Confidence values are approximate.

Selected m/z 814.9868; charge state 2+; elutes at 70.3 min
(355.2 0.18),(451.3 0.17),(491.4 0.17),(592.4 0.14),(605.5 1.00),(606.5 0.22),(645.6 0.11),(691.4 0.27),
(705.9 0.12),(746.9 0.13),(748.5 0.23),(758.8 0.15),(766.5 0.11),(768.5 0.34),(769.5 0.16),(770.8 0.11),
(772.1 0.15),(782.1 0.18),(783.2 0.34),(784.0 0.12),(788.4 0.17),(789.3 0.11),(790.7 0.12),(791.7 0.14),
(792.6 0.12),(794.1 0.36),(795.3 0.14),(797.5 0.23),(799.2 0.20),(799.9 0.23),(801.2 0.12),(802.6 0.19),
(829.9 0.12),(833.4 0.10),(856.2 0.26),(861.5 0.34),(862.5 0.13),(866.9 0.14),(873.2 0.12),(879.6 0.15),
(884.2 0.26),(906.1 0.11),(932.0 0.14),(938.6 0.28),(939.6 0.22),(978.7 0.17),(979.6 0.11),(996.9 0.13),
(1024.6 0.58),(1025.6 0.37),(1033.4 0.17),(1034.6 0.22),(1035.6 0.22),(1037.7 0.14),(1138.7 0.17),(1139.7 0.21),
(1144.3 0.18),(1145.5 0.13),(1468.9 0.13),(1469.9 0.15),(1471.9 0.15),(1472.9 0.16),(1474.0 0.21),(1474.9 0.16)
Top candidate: [TMTpro]-WTVGLYPGK[TMTpro] (confident)
Chemical formula: C66[13C]14H123N13[15N]4O18
Precursor error: +0.5 ppm
Matched intensity: 37%
Bond coverage: 7 of 8
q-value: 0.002
From protein: Protein O-linked-mannose beta-1,4-N-acetylglucosaminyltransferase 2 (POMGNT2, Q8NAT1)
Location: 476-484
Precursor neutral mass: 1627.959 Da
What each peak is: 451.3 y1 | 491.4 b1 or y2-NH3 | 592.4 b2 | 605.5 y3 | 606.5 y3 M+1 | 691.4 b3 | 748.5 b4 | 768.5 y4 | 769.5 y4 M+1 | 861.5 b5 | 862.5 b5 M+1 | 938.6 y6 | 1024.6 b6 | 1025.6 b6 M+1 | 1037.7 y7 | 1138.7 y8

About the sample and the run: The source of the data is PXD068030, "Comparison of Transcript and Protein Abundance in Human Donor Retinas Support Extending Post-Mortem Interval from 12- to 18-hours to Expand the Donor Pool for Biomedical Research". This sample is of Homo sapiens origin. Sample conditions: material: retina (macular punch inferior to fovea); mixed in multiplex: post-mortem interval 12 h and 18 h, 7 donors; fraction: high pH fraction 40% acetonitrile. The peptides come from proteins digested with trypsin. How were the spectra acquired? On Orbitrap Eclipse, using CID. Fragment tolerance: 0.5 m/z.